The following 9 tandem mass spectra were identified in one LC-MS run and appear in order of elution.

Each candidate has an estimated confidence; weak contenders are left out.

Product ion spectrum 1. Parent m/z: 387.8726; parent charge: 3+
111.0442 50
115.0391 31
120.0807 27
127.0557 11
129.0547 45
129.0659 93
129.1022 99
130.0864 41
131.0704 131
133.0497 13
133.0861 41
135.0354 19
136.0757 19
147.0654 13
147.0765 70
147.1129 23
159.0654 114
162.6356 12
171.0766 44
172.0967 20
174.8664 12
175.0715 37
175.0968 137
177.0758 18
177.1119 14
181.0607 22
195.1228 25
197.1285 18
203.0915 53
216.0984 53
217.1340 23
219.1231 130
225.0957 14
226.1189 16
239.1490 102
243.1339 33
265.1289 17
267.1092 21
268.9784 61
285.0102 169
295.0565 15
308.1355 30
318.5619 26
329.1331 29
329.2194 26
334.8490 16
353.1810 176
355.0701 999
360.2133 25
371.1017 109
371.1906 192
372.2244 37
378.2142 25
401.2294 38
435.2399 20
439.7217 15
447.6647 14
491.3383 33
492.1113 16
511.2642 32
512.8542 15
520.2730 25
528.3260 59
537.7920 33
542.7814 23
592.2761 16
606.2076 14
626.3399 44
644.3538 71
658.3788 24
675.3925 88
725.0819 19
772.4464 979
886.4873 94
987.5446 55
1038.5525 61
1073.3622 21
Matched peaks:
* 120.0807 = Imm-F
* 129.1022 = y1-H2O
* 130.0864 = y1-NH3
* 147.0765 = a2
* 147.1129 = y1
* 175.0715 = b2
* 372.2244 = y3
* 378.2142 = y6-NH3²⁺
* 401.2294 = PFR internal
* 435.2399 = y7-NH3²⁺
* 528.3260 = y4
* 537.7920 = y9²⁺
* 626.3399 = PFRPQ internal
* 675.3925 = y5
* 772.4464 = y6
* 886.4873 = y7
* 987.5446 = y8
Peptide candidates:
1. SSTNPFRPQK 99%
Monoisotopic mass: 1160.5938 Da
Precursor mass error: +1.8 ppm
Explained intensity: 33%

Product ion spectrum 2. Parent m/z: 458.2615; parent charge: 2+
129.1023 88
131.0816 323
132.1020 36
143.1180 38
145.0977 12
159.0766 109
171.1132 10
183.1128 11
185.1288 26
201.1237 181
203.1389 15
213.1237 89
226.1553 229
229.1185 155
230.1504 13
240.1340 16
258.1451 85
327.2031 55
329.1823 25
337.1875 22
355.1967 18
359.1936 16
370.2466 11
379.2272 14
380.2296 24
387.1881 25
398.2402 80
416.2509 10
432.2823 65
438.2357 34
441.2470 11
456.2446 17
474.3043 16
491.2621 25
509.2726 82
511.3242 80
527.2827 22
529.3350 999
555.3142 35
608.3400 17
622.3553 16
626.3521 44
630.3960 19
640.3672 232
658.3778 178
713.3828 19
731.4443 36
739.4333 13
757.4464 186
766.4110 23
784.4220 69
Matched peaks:
* 131.0816 = a2
* 132.1020 = y1
* 143.1180 = AV-CO internal
* 159.0766 = b2
* 171.1132 = AV internal
* 185.1288 = y2-H2O
* 201.1237 = VE-CO internal
* 203.1389 = y2
* 226.1553 = PK internal
* 229.1185 = VE internal
* 230.1504 = a3
* 240.1340 = b3-H2O
* 258.1451 = b3
* 327.2031 = PKT internal
* 337.1875 = EPK-H2O internal
* 355.1967 = EPK internal
* 359.1936 = a4
* 379.2272 = y7²⁺
* 387.1881 = b4
* 398.2402 = PKTA internal
* 432.2823 = y4
* 456.2446 = EPKT internal
* 511.3242 = y5-H2O
* 529.3350 = y5
* 640.3672 = y6-H2O
* 658.3778 = y6
* 713.3828 = b7
* 739.4333 = y7-H2O
* 757.4464 = y7
* 766.4110 = b8-H2O
* 784.4220 = b8
Peptide candidates:
1. SAVEPKTAL 99%
Monoisotopic mass: 914.5073 Da
Precursor mass error: +1.3 ppm
Explained intensity: 84%

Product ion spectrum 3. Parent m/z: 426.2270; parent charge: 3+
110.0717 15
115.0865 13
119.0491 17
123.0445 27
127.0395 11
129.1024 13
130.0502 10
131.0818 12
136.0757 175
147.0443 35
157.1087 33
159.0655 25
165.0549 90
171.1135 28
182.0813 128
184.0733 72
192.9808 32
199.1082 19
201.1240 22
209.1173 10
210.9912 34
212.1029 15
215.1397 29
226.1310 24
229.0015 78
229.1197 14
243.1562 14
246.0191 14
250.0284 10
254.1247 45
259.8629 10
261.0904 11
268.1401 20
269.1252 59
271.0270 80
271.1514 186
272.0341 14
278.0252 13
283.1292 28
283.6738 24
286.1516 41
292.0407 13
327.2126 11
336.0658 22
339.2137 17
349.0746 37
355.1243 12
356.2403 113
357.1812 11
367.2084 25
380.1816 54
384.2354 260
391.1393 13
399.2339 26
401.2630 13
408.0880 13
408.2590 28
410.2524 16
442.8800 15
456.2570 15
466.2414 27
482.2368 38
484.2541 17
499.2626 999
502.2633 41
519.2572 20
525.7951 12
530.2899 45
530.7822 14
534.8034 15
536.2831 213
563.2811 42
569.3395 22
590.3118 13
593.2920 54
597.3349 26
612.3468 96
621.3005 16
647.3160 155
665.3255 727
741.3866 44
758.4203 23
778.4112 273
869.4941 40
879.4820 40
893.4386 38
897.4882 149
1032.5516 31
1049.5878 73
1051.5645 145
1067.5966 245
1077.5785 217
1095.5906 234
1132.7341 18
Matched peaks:
* 136.0757 = Imm-Y
* 171.1135 = PT-CO internal
* 182.0813 = y1
* 199.1082 = PT internal
* 201.1240 = LD-CO internal
* 229.1197 = LD internal
* 243.1562 = a2
* 254.1247 = b2-NH3
* 268.1401 = ER-H2O internal
* 271.1514 = b2
* 283.1292 = y2
* 286.1516 = ER internal
* 356.2403 = a3
* 367.2084 = b3-NH3
* 380.1816 = y3
* 384.2354 = b3
* 399.2339 = IER internal
* 482.2368 = b4-NH3
* 484.2541 = ERPT internal
* 499.2626 = b4
* 519.2572 = y4-NH3
* 536.2831 = y4
* 612.3468 = b5
* 647.3160 = y5-H2O
* 665.3255 = y5
* 741.3866 = b6
* 778.4112 = y6
* 869.4941 = a7
* 879.4820 = b7-H2O
* 893.4386 = y7
* 897.4882 = b7
* 1067.5966 = a9
* 1077.5785 = b9-H2O
* 1095.5906 = b9
Peptide candidates:
1. RNLDIERPTY 99%
Monoisotopic mass: 1275.6571 Da
Precursor mass error: +1.6 ppm
Explained intensity: 74%

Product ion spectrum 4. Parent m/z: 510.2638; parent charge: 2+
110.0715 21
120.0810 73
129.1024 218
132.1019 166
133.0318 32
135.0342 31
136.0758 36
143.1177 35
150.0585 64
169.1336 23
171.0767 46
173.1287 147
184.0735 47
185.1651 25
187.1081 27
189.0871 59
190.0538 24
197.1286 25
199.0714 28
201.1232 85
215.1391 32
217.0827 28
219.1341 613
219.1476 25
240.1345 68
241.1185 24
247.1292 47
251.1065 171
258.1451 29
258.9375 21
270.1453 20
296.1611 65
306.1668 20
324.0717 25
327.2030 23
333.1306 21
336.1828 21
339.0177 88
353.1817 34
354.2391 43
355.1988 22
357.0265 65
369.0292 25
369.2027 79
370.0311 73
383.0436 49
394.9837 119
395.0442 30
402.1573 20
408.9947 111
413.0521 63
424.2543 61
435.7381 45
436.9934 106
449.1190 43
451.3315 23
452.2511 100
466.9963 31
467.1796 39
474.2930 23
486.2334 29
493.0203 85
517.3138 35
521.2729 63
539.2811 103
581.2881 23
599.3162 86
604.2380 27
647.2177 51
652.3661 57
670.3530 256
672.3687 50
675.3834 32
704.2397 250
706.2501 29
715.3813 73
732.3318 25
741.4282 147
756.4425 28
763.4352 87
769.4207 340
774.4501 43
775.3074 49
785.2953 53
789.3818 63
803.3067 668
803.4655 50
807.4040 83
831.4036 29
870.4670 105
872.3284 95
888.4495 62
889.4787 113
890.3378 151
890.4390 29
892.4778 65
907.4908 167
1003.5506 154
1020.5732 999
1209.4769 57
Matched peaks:
* 150.0585 = y1
* 251.1065 = y2
* 435.7381 = b8²⁺
* 486.2334 = b4
* 599.3162 = b5
* 670.3530 = b6
* 741.4282 = a7
* 769.4207 = b7
* 870.4670 = b8
Peptide candidates:
1. REEAIAVTM 90%
Monoisotopic mass: 1018.5117 Da
Precursor mass error: +1.3 ppm
Explained intensity: 14%
Further peaks fit a co-eluting peptide: KEAFAKVDL, charge 2, m/z 510.79; its peaks: y1 132.1019, y2 247.1292, b2 258.1451, y4 474.2930, b6 675.3834, y7 763.4352, b7 774.4501, b8 889.4787, y8 892.4778

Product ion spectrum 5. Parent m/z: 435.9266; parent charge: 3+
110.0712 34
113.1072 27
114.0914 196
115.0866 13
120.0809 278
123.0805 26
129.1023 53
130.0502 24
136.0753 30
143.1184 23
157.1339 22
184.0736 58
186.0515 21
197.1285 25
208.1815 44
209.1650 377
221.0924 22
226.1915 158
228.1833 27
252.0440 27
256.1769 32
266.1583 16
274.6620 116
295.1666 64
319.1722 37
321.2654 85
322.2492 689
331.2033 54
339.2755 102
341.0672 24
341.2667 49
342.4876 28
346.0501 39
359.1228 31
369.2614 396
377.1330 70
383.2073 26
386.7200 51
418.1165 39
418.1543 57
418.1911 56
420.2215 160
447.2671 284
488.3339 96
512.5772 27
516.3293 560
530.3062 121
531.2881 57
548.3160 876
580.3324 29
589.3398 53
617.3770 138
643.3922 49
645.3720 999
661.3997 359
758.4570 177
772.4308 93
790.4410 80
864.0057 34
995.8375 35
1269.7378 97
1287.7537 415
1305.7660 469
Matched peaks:
* 120.0809 = b2-NH3²⁺
* 129.1023 = y1-H2O
* 228.1833 = a2
* 256.1769 = b2
* 274.6620 = y5²⁺
* 331.2033 = y6²⁺
* 341.2667 = a3
* 369.2614 = b3
* 386.7200 = y7-H2O²⁺
* 447.2671 = y4
* 488.3339 = a4
* 516.3293 = b4
* 530.3062 = y5-H2O
* 531.2881 = y5-NH3
* 548.3160 = y5
* 580.3324 = b10²⁺
* 617.3770 = a5
* 643.3922 = y6-H2O
* 645.3720 = b5
* 661.3997 = y6
* 758.4570 = b6
* 772.4308 = y7-H2O
* 790.4410 = y7
* 1305.7660 = precursor
Peptide candidates:
1. RVLFELTGRSK 99%
Monoisotopic mass: 1304.7565 Da
Precursor mass error: +1.1 ppm
Explained intensity: 62%

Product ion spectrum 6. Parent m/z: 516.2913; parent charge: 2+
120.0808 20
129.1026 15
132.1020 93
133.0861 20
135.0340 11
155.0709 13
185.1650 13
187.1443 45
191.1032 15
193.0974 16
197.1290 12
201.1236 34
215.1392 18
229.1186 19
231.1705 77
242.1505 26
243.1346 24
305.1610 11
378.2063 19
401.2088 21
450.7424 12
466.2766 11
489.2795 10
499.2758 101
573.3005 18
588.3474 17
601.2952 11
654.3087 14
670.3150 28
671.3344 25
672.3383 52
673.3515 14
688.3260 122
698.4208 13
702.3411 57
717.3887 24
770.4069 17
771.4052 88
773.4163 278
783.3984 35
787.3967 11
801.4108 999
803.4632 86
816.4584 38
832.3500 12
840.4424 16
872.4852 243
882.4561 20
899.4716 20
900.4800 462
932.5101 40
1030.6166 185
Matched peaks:
* 132.1020 = y1
* 201.1236 = a2
* 229.1186 = b2
* 231.1705 = y2
* 401.2088 = b7²⁺
* 450.7424 = b8²⁺
* 573.3005 = a5
* 601.2952 = b5
* 670.3150 = b6-H2O
* 688.3260 = b6
* 773.4163 = a7
* 783.3984 = b7-H2O
* 801.4108 = b7
* 803.4632 = y7
* 872.4852 = a8
* 900.4800 = b8
* 932.5101 = y8
Peptide candidates:
1. VEDRTSLVL 99%
Monoisotopic mass: 1030.5659 Da
Precursor mass error: +2.1 ppm
Explained intensity: 72%

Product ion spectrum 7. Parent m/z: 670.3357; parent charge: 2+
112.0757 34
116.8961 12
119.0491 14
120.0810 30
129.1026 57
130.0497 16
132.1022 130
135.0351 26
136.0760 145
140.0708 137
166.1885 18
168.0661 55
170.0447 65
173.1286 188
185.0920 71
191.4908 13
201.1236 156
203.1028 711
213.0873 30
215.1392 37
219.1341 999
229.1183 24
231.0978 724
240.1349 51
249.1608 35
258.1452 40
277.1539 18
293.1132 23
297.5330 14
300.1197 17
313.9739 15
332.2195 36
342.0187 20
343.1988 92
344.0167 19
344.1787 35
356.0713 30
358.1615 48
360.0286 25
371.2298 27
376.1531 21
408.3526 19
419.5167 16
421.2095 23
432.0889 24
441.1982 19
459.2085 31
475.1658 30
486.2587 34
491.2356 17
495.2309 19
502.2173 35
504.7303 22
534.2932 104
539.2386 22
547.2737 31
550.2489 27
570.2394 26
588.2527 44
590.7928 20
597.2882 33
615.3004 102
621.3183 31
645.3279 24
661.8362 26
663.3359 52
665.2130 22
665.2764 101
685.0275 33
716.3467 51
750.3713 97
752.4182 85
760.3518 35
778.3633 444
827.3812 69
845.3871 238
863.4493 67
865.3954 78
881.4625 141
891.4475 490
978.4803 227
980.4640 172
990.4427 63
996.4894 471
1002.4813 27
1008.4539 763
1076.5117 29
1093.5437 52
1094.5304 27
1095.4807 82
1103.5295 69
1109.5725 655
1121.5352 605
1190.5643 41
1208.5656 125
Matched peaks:
* 132.1022 = y1
* 136.0760 = Imm-Y
* 201.1236 = y2-H2O
* 203.1028 = a2
* 213.0873 = b2-H2O
* 219.1341 = y2
* 229.1183 = ID internal
* 231.0978 = b2
* 240.1349 = EK-H2O internal
* 249.1608 = YI-CO internal
* 258.1452 = EK internal
* 277.1539 = YI internal
* 293.1132 = EY internal
* 332.2195 = y3
* 344.1787 = b3
* 358.1615 = EID internal
* 421.2095 = KEY internal
* 441.1982 = b4-H2O
* 459.2085 = b4
* 486.2587 = IDEK internal
* 502.2173 = DEKE internal
* 504.7303 = b8²⁺
* 534.2932 = KEYI internal
* 550.2489 = EKEY internal
* 570.2394 = b5-H2O
* 588.2527 = b5
* 716.3467 = b6
* 752.4182 = y6
* 827.3812 = b7-H2O
* 845.3871 = b7
* 863.4493 = y7-H2O
* 881.4625 = y7
* 978.4803 = y8-H2O
* 980.4640 = a8
* 990.4427 = b8-H2O
* 996.4894 = y8
* 1008.4539 = b8
* 1093.5437 = a9
* 1103.5295 = b9-H2O
* 1109.5725 = y9
* 1121.5352 = b9
* 1190.5643 = b10-H2O
* 1208.5656 = b10
Peptide candidates:
1. TEIDEKEYISL 99%
Monoisotopic mass: 1338.6555 Da
Precursor mass error: +1.0 ppm
Explained intensity: 71%

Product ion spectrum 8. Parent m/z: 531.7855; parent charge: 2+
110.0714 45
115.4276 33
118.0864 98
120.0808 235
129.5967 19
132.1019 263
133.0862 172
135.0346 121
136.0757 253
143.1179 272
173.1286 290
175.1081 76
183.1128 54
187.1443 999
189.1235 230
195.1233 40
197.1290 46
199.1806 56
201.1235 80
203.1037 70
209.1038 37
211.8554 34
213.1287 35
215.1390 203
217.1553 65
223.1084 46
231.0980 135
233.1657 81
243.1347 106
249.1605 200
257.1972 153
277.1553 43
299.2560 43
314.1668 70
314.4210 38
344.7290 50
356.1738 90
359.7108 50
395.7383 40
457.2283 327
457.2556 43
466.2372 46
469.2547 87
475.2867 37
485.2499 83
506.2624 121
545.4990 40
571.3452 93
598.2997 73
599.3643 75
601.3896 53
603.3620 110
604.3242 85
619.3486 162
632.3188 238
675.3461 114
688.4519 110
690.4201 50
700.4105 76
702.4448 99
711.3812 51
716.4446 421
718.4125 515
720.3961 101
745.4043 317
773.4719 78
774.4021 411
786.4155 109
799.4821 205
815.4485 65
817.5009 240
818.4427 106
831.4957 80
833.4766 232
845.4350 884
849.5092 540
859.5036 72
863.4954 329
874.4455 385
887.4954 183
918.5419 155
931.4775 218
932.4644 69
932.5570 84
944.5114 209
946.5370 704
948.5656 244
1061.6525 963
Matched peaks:
* 110.0714 = Imm-H
* 120.0808 = Imm-F
* 132.1019 = y1
* 136.0757 = Imm-Y
* 189.1235 = y2
* 249.1605 = a2
* 277.1553 = b2
* 457.2283 = b8-H2O²⁺
* 457.2556 = a4
* 466.2372 = b8²⁺
* 485.2499 = b4
* 604.3242 = a5
* 632.3188 = b5
* 745.4043 = b6
* 786.4155 = y7
* 874.4455 = b7
Peptide candidates:
1. YLAHFIEGL 99%
Monoisotopic mass: 1061.5546 Da
Precursor mass error: +1.8 ppm
Explained intensity: 19%
Further peaks fit a co-eluting peptide: SLFRVITEV, charge 2, m/z 532.31; its peaks: y1 118.0864, b2 201.1235, b5 603.3620, b6 716.4446, y7 863.4954, b8 946.5370

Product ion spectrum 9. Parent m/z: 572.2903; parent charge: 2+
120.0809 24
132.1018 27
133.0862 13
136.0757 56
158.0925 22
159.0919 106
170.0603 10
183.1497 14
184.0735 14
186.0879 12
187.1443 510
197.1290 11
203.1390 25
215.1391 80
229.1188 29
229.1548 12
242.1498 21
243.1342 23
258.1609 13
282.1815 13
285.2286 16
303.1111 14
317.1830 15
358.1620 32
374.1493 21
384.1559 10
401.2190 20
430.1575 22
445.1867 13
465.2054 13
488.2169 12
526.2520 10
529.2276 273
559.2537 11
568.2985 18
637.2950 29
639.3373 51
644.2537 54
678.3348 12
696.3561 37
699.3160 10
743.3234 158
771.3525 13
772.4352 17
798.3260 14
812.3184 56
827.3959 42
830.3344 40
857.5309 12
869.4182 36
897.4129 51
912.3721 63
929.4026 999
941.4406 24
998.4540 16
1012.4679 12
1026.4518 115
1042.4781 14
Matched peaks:
* 132.1018 = y1
* 203.1390 = y2
* 215.1391 = a2
* 243.1342 = b2
* 317.1830 = y3
* 358.1620 = b3
* 488.2169 = y5-NH3
* 559.2537 = y6-NH3
* 568.2985 = b5
* 639.3373 = b6
* 696.3561 = b7
* 827.3959 = b8
* 941.4406 = b9
* 1012.4679 = b10
Peptide candidates:
1. LEDPLAGMNAL 90%
Monoisotopic mass: 1142.5642 Da
Precursor mass error: +1.6 ppm
Explained intensity: 12%

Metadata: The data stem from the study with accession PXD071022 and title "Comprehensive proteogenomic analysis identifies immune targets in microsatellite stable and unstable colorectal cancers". Source organism: Homo sapiens. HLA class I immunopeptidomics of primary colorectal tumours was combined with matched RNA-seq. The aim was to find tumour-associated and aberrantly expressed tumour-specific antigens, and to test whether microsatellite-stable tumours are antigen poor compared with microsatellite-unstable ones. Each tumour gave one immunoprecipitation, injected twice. Recorded for this sample: material: primary tumor tissue (colon); clinical group: colorectal adenocarcinoma; extract: HLA class I peptides (W6/32 immunoprecipitation). Was there a digestion step? No, the peptides were measured without protease treatment. The experiment used Orbitrap Ascend as its mass spectrometer.